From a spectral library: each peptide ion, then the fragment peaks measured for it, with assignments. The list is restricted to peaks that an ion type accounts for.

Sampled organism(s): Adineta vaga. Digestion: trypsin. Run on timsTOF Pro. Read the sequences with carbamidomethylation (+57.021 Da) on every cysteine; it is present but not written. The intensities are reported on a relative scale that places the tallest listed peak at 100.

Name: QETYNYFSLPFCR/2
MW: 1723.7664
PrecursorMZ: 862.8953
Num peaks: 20
341.145 7 b3-H2O
359.157 8 b3
505.196 7 b4-NH3
542.223 7 int(TYNY)
579.272 100 y4
619.237 21 b5-NH3
636.264 11 b5
692.355 22 y5
779.385 52 y6
782.300 28 b6-NH3
799.324 10 b6
926.457 60 y7
946.403 8 b7
1015.408 7 b8-H2O
1089.515 23 y8
1128.501 6 b9-H2O
1203.560 24 y9
1366.637 8 y10
1467.676 12 y11
1724.775 47 p
Probability correct: 99%